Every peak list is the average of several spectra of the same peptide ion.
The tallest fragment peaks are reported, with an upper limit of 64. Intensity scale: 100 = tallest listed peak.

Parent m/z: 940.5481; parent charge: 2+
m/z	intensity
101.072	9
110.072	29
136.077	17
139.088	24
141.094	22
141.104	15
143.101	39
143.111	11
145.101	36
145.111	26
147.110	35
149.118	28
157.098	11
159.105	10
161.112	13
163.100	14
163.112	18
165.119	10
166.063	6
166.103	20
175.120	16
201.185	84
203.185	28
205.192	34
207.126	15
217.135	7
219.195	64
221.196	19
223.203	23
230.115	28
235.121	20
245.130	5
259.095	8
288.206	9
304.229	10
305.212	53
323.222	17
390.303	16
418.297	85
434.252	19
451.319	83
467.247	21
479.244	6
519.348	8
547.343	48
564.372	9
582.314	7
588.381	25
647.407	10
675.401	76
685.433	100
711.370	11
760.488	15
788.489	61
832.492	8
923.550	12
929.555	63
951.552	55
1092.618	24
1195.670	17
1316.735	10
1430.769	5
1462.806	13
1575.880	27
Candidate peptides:
  [+304.2054]-IEQLYPFPHK[+304.2054] [confident, 99%]
Elemental formula: C76[13C]14H138N20[15N]2O21; Intensity explained: 53%; Protein match: 2-oxoglutarate dehydrogenase E1 component (sucA, P0AFG3); Protein positions: 845-854; Protein's organism: Escherichia coli
Labelled peaks: 451.319 y1; 588.381 y2; 685.433 y3; 832.492 y4; 929.555 y5; 1092.618 y6; 1462.806 y9; 418.297 b1; 547.343 b2; 675.401 b3; 788.489 b4; 951.552 b5; 1195.670 b7; 1316.735 y8-NH3; 390.303 a1; 519.348 a2; 647.407 a3; 760.488 a4; 923.550 a5; 207.126 internal-PH-CO; 217.135 internal-PF-CO; 235.121 internal-PH; 245.130 internal-PF; 479.244 internal-PFPH; 101.072 Imm-Q; 110.072 Imm-H; 136.077 Imm-Y; 305.212 whole tag

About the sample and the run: In terms of species, the sample is from Escherichia coli. Note that fragmentation was by HCD.